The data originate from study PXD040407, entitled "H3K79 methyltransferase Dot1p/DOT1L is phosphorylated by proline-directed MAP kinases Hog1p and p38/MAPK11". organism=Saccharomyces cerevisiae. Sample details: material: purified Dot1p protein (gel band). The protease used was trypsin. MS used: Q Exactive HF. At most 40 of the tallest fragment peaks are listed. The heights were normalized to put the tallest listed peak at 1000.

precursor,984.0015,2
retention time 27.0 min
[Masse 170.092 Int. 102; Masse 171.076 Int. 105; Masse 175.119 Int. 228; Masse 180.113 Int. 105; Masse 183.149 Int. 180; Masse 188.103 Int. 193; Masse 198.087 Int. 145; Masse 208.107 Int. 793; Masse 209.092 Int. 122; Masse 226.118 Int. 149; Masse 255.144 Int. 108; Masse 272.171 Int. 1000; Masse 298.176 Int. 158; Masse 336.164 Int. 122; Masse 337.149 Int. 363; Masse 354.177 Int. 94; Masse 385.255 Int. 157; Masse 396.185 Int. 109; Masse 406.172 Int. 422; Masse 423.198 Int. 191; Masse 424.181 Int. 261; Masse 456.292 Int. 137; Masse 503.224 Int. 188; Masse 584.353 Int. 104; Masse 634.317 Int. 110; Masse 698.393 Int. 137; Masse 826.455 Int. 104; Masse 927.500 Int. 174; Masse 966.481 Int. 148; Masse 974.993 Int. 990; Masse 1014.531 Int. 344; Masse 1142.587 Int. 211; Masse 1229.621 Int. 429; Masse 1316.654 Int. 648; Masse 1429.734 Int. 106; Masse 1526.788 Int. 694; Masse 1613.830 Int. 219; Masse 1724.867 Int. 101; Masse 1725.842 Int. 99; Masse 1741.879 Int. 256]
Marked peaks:
175.119  y1 +R
272.171  y2 +P
385.255  y3 +I
456.292  y4 +A
584.353  y5 +Q
698.393  y6 +N
826.455  y7 +Q
927.500  y8 +T
1014.531  y9 +S
1142.587  y10 +Q
1229.621  y11 +S
1316.654  y12 +S
1429.734  y13 +L
1526.788  y14 +P
1613.830  y15 +S
1741.879  y16 +Q
226.118  b2 +QP
354.177  b3 +Q
255.144  y2-NH3
1724.867  y16-NH3
208.107  b2-H2O
209.092  b2-NH3
336.164  b3-H2O
337.149  b3-NH3
423.198  b4-H2O
424.181  b4-NH3
634.317  b6-NH3
974.993  parent-H2O 2+
298.176  internal SPL
Putative IDs:
1) QPQSPLSSQSTQNQAIPR, high, 99%
PTMs: none | Elemental formula: C81H135N27O30 | Calculated mass: 1965.9868 Da | Precursor mass error: +0.8 ppm | Explained intensity: 83% | Neutral mass: 1965.988 Da | Residues whose order the peaks leave open: Q1-P2